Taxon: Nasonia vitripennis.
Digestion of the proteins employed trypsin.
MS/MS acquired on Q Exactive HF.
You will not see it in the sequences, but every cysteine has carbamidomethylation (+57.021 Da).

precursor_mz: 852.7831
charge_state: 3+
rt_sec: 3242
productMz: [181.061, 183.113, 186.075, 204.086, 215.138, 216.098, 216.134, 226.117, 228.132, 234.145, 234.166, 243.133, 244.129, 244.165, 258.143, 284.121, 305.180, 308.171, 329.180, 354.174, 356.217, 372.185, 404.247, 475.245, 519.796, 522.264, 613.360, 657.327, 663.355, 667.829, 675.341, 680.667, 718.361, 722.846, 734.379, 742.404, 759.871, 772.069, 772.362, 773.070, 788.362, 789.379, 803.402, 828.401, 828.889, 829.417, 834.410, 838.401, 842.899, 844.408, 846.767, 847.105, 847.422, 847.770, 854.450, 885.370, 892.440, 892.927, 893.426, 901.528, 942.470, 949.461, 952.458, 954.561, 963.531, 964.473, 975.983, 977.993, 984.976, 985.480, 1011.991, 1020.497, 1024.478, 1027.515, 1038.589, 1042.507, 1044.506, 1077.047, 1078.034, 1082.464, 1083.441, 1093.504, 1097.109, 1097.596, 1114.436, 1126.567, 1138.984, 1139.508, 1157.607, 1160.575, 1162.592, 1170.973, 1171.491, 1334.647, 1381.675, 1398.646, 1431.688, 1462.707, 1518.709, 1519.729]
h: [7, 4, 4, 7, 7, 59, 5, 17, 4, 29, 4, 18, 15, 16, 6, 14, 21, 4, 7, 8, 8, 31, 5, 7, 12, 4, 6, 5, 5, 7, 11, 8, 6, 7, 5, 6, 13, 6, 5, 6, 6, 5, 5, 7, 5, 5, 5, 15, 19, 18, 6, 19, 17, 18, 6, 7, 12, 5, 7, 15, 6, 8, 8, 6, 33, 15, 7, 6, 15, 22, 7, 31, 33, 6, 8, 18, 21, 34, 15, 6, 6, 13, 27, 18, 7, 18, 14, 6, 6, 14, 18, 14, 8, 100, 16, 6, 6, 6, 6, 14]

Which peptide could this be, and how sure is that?
IEILHEDRNFNHHELAALVASK (confidence 0.99)

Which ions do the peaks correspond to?
| m/z | ion |
|---|---|
| 215.138 | a2 |
| 216.134 | y2-H2O |
| 234.145 | y2 |
| 243.133 | b2 |
| 258.143 | internal VAS |
| 305.180 | y3 |
| 356.217 | b3 |
| 404.247 | y4 |
| 519.796 | y10^2 |
| 759.871 | b12^2 |
| 772.069 | y20^3 |
| 828.401 | b13^2 |
| 846.767 | prec-H2O^3 |
| 847.105 | prec-NH3^3 |
| 892.927 | b14^2 |
| 893.426 | b14^2+i |
| 901.528 | y9 |
| 949.461 | b15^2 |
| 975.983 | y17^2 |
| 984.976 | b16^2 |
| 985.480 | b16^2+i |
| 1011.991 | b17-NH3^2 |
| 1020.497 | b17^2 |
| 1038.589 | y10 |
| 1044.506 | y18^2 |
| 1077.047 | b18^2 |
| 1126.567 | b19^2 |
| 1157.607 | y20^2 |
| 1381.675 | b11 |